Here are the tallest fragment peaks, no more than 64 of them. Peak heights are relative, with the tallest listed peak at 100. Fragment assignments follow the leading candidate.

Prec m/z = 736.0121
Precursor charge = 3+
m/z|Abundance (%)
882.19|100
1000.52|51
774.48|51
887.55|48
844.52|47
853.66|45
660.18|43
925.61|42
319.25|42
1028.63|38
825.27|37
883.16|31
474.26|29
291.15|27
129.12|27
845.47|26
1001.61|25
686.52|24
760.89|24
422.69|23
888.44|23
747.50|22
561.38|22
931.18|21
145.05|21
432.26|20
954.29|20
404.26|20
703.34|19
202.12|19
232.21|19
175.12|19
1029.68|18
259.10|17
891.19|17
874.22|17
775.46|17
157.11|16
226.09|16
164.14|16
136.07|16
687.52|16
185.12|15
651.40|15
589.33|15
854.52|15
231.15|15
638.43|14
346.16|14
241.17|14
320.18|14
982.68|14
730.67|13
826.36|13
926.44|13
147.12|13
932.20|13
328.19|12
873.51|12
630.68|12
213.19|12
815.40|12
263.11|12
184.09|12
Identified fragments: y1 = 175.12, y2 = 232.21, y5 = 561.38, y7 = 747.50, y8 = 844.52, y10 = 1028.63, y17++ = 874.22, y19++ = 931.18, b2 = 145.05, b3 = 202.12, b4 = 259.10, b5 = 346.16, b11 = 815.40, b15++ = 638.43, y17-H3PO4++ = 825.27, y18-H3PO4++ = 853.66, y19-H3PO4++ = 882.19, y20-H3PO4++ = 925.61, y21-H3PO4++ = 954.29, y22-H3PO4++ = 982.68, b3-H2O = 184.09, b4-H2O = 241.17, b5-H2O = 328.19, a7 = 432.26, y14++ or b19-H3PO4++ = 774.48, y10 13C = 1029.68
Matches: {"SGGGSGGGAARPVS(ph)PSPSVLSEGR": "95%"}
Modifications: phosphorylation on S14
Formula: C86H145N30O36P
Calculated mass: 2205.0175 Da
Bonds covered: 13 of 23
Protein match: Calcium-dependent secretion activator 2 (Cadps2, Q8BYR5)
Protein positions: 48-71
Residues whose order the peaks leave open: S1-G2, G8-R11, P12-S14, S18-V19, L20-E22

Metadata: Organism of origin: Mus musculus. The experiment used Orbitrap Fusion Lumos as its mass spectrometer. Fragment tolerance: 0.5 m/z.